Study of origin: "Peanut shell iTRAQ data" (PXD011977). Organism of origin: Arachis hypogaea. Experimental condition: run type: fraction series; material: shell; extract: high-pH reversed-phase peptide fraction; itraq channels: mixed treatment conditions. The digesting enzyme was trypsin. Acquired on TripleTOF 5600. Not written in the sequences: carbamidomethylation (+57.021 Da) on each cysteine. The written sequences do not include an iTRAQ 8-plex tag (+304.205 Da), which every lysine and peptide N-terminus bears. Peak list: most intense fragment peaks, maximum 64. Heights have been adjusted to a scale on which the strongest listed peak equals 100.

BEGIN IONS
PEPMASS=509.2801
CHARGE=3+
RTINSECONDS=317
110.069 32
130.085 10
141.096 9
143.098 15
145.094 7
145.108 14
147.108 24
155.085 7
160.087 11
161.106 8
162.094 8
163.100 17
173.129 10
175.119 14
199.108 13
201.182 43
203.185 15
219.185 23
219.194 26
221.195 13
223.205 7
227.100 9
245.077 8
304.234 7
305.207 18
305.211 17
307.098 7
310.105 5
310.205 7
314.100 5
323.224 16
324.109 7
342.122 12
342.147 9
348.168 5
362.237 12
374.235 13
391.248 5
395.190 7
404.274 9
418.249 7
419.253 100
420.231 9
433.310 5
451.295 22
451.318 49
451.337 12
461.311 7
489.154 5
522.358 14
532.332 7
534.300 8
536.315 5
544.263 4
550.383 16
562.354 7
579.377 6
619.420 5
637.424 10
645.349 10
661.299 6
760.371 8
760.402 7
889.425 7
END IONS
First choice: NPEDESVK
Posterior probability: 99%
Molecular formula: C51[13C]14H108N16[15N]2O23 | Precursor mass error: -4.0 ppm | Matched intensity: 28% | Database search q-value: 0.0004 | Neutral mass: 1524.818 Da | Residues whose order the peaks leave open: P2-E3
Peak assignments: 419.253 (b1), 451.318 (y1), 305.211 (cleaved tag), 550.383 (y2), 637.424 (y3), 645.349 (b3), 760.371 (b4), 889.425 (b5), 310.205 (y3-H2O++), 433.310 (y1-H2O), 619.420 (y3-H2O)